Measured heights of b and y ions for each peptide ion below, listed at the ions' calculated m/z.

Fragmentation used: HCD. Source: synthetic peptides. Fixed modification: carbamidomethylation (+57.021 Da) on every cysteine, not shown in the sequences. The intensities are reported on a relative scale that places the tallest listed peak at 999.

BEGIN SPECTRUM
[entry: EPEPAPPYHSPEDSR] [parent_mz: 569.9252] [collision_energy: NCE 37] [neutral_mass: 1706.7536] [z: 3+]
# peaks
175.119		38 y(1)
227.103		295 b(2)
262.151		836 y(2)
302.140		42 y(5)(2+)
345.656		10 y(6)(2+)
377.178		59 y(3)
414.186		121 y(7)(2+)
453.198		11 b(4)
495.717		41 y(8)(2+)
506.221		25 y(4)
524.235		8 b(5)
544.244		249 y(9)(2+)
592.770		999 y(10)(2+)
603.273		297 y(5)
628.289		41 y(11)(2+)
676.815		17 y(12)(2+)
690.305		303 y(6)
827.364		200 y(7)
990.428		105 y(8)
1087.480		225 y(9)
1184.533		44 y(10)
1255.570		14 y(11)
END SPECTRUM

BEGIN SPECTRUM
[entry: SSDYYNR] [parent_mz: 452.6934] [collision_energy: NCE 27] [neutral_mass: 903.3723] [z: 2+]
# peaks
175.071		354 b(2)
175.119		88 y(1)
289.162		150 y(2)
290.098		186 b(3)
308.148		27 y(4)(2+)
365.661		8 y(5)(2+)
409.177		15 y(6)(2+)
452.225		641 y(3)
453.162		11 b(4)
615.289		652 y(4)
730.315		999 y(5)
817.348		165 y(6)
END SPECTRUM

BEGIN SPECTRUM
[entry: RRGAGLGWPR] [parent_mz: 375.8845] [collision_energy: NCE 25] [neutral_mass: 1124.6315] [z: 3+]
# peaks
175.119		493 y(1)
249.648		141 b(5)(2+)
272.172		712 y(2)
334.701		146 b(7)(2+)
427.741		999 b(8)(2+)
458.251		217 y(3)
476.267		196 b(9)(2+)
485.272		338 y(9)(2+)
515.273		991 y(4)
685.378		138 y(6)
END SPECTRUM

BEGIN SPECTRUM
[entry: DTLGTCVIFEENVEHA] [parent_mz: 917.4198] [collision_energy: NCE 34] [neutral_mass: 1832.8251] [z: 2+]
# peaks
217.082		722 b(2)
227.114		973 y(2)
330.166		271 b(3)
356.156		500 y(3)
387.187		375 b(4)
455.225		402 y(4)
488.235		318 b(5)
569.268		483 y(5)
698.310		412 y(6)
827.353		534 y(7)
974.421		999 y(8)
1087.505		566 y(9)
1186.574		281 y(10)
1346.604		348 y(11)
END SPECTRUM

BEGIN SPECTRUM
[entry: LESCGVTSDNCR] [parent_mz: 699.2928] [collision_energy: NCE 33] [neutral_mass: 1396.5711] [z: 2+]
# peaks
175.119		45 y(1)
243.134		369 b(2)
330.166		82 b(3)
335.150		37 y(2)
376.653		7 y(6)(2+)
426.187		3 y(7)(2+)
449.193		219 y(3)
490.197		9 b(4)
534.714		34 y(9)(2+)
547.218		23 b(5)
564.219		105 y(4)
578.229		20 y(10)(2+)
646.286		17 b(6)
651.252		315 y(5)
747.334		5 b(7)
752.299		999 y(6)
851.368		165 y(7)
908.389		590 y(8)
1068.420		178 y(9)
1155.452		454 y(10)
1284.494		41 y(11)
END SPECTRUM

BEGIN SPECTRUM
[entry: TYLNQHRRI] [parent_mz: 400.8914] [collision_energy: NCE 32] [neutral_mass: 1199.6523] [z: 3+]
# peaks
132.102		114 y(1)
412.236		999 y(6)(2+)
468.778		909 y(7)(2+)
550.310		353 y(8)(2+)
END SPECTRUM

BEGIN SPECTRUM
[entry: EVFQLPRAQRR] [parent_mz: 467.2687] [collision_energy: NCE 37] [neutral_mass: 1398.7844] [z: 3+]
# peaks
175.119		999 y(1)
229.118		111 b(2)
265.662		11 y(4)(2+)
331.220		11 y(2)
343.712		17 y(5)(2+)
392.238		357 y(6)(2+)
448.780		365 y(7)(2+)
459.279		9 y(3)
512.810		423 y(8)(2+)
530.316		53 y(4)
586.344		705 y(9)(2+)
613.344		32 b(10)(2+)
635.878		68 y(10)(2+)
END SPECTRUM

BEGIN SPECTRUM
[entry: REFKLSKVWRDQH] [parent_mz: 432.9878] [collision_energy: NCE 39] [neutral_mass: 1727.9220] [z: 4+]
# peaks
156.077		999 y(1)
281.161		25 b(4)(2+)
284.135		76 y(2)
286.151		874 b(2)
337.703		212 b(5)(2+)
371.175		50 y(5)(2+)
381.219		10 b(6)(2+)
399.162		66 y(3)
420.709		103 y(6)(2+)
433.219		524 b(3)
445.266		31 b(7)(2+)
482.605		25 b(11)(3+)
484.757		83 y(7)(2+)
494.801		11 b(8)(2+)
528.273		140 y(8)(2+)
555.263		100 y(4)
561.314		685 b(4)
584.815		26 y(9)(2+)
674.398		34 b(5)
741.343		415 y(5)
761.430		15 b(6)
840.411		372 y(6)
968.506		34 y(7)
1055.538		35 y(8)
END SPECTRUM

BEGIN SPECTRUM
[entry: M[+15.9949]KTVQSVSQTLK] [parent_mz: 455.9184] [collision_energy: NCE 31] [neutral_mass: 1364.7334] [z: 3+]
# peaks
147.113		274 y(1)
260.197		122 y(2)
276.138		86 b(2)
288.671		19 y(5)(2+)
302.660		20 b(5)(2+)
346.176		45 b(6)(2+)
361.245		192 y(3)
377.185		100 b(3)
381.721		41 y(7)(2+)
476.254		112 b(4)
489.303		75 y(4)
503.255		40 b(9)(2+)
576.335		999 y(5)
604.312		69 b(5)
675.404		189 y(6)
691.344		142 b(6)
762.436		406 y(7)
END SPECTRUM

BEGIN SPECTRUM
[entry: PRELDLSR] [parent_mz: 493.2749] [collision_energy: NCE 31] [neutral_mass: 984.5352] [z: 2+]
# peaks
175.119		367 y(1)
254.161		141 b(2)
262.151		35 y(2)
306.161		20 b(5)(2+)
375.235		768 y(3)
383.204		63 b(3)
444.749		63 y(7)(2+)
490.262		67 y(4)
496.288		43 b(4)
603.346		109 y(5)
611.315		999 b(5)
724.399		141 b(6)
732.389		284 y(6)
811.431		166 b(7)
END SPECTRUM

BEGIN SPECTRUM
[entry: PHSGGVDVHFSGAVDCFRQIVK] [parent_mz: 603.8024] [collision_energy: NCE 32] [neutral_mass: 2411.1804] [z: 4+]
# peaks
147.113		503 y(1)
235.119		999 b(2)
244.166		138 y(4)(2+)
246.181		122 y(2)
322.151		60 b(3)
379.172		64 b(4)
443.712		167 b(9)(2+)
475.766		183 y(7)(2+)
517.246		54 b(10)(2+)
533.279		107 y(8)(2+)
535.262		50 b(6)
555.284		279 y(14)(3+)
588.307		361 y(15)(3+)
618.332		64 y(10)(2+)
624.791		61 b(13)(2+)
646.843		113 y(11)(2+)
650.289		216 b(7)
685.315		210 b(19)(3+)
690.359		468 y(12)(2+)
697.686		74 y(19)(3+)
726.697		317 y(20)(3+)
749.358		183 b(8)
763.893		500 y(13)(2+)
772.383		154 y(21)(3+)
832.422		185 y(14)(2+)
1017.515		70 y(18)(2+)
END SPECTRUM

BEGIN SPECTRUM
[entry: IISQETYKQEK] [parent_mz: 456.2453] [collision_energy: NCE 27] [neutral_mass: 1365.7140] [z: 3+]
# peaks
147.113		64 y(1)
227.175		90 b(2)
463.235		23 y(7)(2+)
527.264		50 y(8)(2+)
570.780		999 y(9)(2+)
627.322		330 y(10)(2+)
695.372		27 y(5)
796.420		50 y(6)
925.463		82 y(7)
END SPECTRUM

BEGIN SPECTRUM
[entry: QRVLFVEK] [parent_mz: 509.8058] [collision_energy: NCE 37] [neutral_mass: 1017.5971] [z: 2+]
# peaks
147.113		495 y(1)
276.155		237 y(2)
285.167		85 b(2)
322.698		56 b(5)(2+)
375.224		53 y(3)
384.235		73 b(3)
497.319		370 b(4)
522.292		57 y(4)
644.388		999 b(5)
734.445		17 y(6)
743.456		416 b(6)
872.499		310 b(7)
END SPECTRUM

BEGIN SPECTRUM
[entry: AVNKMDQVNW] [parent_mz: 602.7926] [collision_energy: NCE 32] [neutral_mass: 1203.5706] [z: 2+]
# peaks
171.113		318 b(2)
205.097		999 y(1)
285.156		100 b(3)
319.140		500 y(2)
394.192		55 b(7)(2+)
413.251		89 b(4)
544.291		152 b(5)
659.318		249 b(6)
787.377		440 b(7)
886.445		283 b(8)
1000.488		246 b(9)
1034.472		167 y(8)
END SPECTRUM